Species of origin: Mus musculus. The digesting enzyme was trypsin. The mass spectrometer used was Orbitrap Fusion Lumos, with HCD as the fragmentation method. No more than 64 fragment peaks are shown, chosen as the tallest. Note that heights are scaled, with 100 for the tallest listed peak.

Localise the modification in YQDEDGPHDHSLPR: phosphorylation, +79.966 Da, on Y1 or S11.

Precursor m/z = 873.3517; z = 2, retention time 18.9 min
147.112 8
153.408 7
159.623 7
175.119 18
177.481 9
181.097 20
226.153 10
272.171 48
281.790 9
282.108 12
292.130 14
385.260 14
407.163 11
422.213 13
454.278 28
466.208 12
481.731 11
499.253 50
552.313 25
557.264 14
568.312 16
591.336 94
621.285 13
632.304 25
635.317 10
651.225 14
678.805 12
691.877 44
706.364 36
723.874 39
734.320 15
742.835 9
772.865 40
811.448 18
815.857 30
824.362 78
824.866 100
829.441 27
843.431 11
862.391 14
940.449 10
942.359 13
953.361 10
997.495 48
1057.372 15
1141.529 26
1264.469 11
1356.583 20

b2 at 292.130, b5 at 651.225 and b9 at 1057.372: consistent with S11, not with Y1. Site = S11; peptide = YQDEDGPHDHS(+79.97)LPR.

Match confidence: 0.99
Marked peaks:
175.119 y1
272.171 y2
385.260 y3
292.130 b2
407.163 b3
651.225 b5
942.359 b8
1057.372 b9
454.278 y4-H3PO4
591.336 y5-H3PO4
706.364 y6-H3PO4
843.431 y7-H3PO4
422.213 y7-H3PO4^2
997.495 y9-H3PO4
499.253 y9-H3PO4^2
621.285 y11-H3PO4^2
1356.583 y12-H3PO4
678.805 y12-H3PO4^2
742.835 y13-H3PO4^2
824.362 prec-H3PO4^2
824.866 prec-H3PO4^2 isotope